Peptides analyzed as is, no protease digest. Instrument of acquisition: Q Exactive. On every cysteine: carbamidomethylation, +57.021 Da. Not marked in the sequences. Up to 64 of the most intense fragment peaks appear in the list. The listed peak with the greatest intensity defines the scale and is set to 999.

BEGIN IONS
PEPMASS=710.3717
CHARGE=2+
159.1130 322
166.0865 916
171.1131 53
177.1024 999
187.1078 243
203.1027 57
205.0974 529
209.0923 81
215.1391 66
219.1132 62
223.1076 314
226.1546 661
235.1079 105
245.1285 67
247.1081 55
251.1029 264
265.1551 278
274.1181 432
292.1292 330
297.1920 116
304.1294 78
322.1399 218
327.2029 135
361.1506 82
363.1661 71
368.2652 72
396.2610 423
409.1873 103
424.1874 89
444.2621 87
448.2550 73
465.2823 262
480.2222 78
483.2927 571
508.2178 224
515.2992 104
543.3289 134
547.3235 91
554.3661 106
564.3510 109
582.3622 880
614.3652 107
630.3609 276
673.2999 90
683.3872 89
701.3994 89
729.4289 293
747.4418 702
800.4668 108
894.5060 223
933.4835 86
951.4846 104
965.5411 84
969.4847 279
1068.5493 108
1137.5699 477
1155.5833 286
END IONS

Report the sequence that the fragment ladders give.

The precursor appears at m/z 710.3717 with charge 2+; its neutral mass is 1418.729 Da.

Reading the y ions from the C-terminus, with water plus a proton (19.018) as the start:
y1 166.0865: +147.0687 = F
y2 265.1551: +99.0686 = V
y(n) 747.4418: +482.2867 = a gap (residues unknown)
y(n) 894.5060: +147.0642 = F
y(n) 965.5411: +71.0351 = A
Gap from the last y ion to MH+: 454.20 = a gap (residues unknown)

The b series goes from the N-terminus, and its starting value is a proton (1.007):
b2 205.0974: +204.0901 = a gap consistent with F + G
b3 292.1292: +87.0318 = S
b(n) 673.2999: +381.1707 = a gap (residues unknown)
b(n) 969.4847: +296.1848 = a gap (residues unknown)
b(n) 1068.5493: +99.0646 = V
b(n) 1155.5833: +87.0340 = S
Subtracting water and the last b ion from MH+: 246.14 = a gap consistent with F + V

Between the cleavages of b 292.1292 and y 965.5411, by the precursor mass: 163.07 = Y

These singly charged ions give only part of the sequence: [204.0901 Da]SYAF[296.1848 Da]VSVF.

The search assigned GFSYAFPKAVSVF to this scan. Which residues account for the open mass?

GF accounts for the 204.0901 gap (calc. 204.090).
PKA accounts for the 296.1848 gap (calc. 296.185).
Whole peptide: calculated 1418.723 Da, measured 1418.729.

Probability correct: 99%
Identified fragments: 166.09 -> y1, 265.16 -> y2, 747.44 -> y7, 894.51 -> y8, 965.54 -> y9, 205.10 -> b2, 292.13 -> b3, 673.30 -> b6, 969.48 -> b9, 1068.55 -> b10, 1155.58 -> b11, 729.43 -> y7-18, 274.12 -> b3-18, 508.22 -> b5-18, 1137.57 -> b11-18, 177.10 -> a2, 159.11 -> int VS-28, 171.11 -> int AV, 187.11 -> int VS, 219.11 -> int AF, 223.11 -> int SY-28, 226.15 -> int PK, 235.11 -> int FS, 245.13 -> int FP, 251.10 -> int SY, 297.19 -> int PKA, 304.13 -> int SYA-18, 322.14 -> int SYA, 396.26 -> int PKAV, 444.26 -> int AFPK, 483.29 -> int PKAVS, 582.36 -> int PKAVSV